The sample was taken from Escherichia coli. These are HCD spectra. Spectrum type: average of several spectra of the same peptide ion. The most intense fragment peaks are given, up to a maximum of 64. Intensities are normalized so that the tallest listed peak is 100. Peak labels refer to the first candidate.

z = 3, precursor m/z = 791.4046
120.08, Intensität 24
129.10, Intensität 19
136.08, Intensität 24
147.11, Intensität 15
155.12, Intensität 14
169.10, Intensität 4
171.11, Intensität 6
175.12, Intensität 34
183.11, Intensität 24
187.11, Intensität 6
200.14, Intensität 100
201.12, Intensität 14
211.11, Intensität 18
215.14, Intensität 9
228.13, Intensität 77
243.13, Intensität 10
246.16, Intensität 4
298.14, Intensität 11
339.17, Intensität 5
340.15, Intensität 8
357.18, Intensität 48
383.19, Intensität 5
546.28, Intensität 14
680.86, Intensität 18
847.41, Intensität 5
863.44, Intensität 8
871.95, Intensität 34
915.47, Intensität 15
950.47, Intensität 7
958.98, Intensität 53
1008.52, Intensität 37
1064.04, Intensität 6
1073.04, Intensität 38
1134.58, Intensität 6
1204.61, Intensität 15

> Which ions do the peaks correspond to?
175.12 [y1] | 246.16 [y2] | 546.28 [y4] | 847.41 [y7] | 1204.61 [y10] | 680.86 [y11^2+] | 871.95 [y15^2+] | 915.47 [y16^2+] | 958.98 [y17^2+] | 1008.52 [y18^2+] | 1073.04 [y19^2+] | 228.13 [b2] | 357.18 [b3] | 1064.04 [b19^2+] | 863.44 [y15-NH3^2+] | 950.47 [y17-NH3^2+] | 211.11 [b2-NH3] | 339.17 [b3-H2O] | 340.15 [b3-NH3] | 200.14 [a2] | 169.10 [int VS-H2O] | 171.11 [int GL] | 187.11 [int VS] | 215.14 [int LE-CO] | 243.13 [int LE] | 383.19 [int PGLD] | 120.08 [imm(F)] | 136.08 [imm(Y)]

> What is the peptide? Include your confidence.
NLEVSSPGLDRPLFTAEHYAR
Conf.: very strong
Also possible: none

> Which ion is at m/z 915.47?
m/z: 915.47 | Ion: y16^2+ | Description: the last 16 residues (SPGLDRPLFTAEHYAR), charge 2+

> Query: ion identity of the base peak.
The ion a2 accounts for m/z 200.14: the first 2 residues (NL), charge 1+, minus CO.